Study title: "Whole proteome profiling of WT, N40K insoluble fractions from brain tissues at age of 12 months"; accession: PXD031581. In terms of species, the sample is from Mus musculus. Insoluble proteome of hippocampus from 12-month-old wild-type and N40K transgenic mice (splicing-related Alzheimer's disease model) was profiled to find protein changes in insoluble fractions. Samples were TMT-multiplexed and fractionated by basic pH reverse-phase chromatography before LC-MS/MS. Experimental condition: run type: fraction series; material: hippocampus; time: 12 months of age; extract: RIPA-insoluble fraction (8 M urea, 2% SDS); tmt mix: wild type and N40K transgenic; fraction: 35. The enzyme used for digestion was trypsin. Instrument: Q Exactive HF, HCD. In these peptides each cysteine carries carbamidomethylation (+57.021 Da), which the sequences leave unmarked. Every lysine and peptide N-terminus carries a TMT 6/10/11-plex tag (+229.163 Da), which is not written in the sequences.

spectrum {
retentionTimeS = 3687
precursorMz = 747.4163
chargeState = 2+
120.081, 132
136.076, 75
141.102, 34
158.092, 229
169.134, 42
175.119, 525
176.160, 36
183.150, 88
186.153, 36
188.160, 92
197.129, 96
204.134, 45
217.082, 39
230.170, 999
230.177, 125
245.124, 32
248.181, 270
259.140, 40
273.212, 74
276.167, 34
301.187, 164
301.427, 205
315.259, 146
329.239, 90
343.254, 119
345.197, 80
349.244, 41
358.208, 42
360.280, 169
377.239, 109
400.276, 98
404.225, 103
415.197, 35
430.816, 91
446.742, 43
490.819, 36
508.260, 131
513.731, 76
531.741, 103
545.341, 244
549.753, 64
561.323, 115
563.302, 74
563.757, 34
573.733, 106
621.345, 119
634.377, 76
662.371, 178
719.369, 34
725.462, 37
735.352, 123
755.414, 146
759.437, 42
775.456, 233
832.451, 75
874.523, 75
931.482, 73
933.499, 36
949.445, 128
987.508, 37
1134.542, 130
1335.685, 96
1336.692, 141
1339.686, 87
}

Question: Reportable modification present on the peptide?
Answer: Modifications to report: none.

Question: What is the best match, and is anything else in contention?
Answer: {"DSTSVLLITCR": "95%"}

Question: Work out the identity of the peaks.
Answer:
230.170	whole tag
175.119	y1
775.456	y6
158.092	y1-NH3
662.371	y5
345.197	b1
832.451	b6
874.523	y7
719.369	b5
Another precursor seems to contribute: FADGDVDAVLSR/2 at m/z 747.39, with y5 545.341, b3 563.302, b5 735.352, y7 759.437, y9 931.482, b7 949.445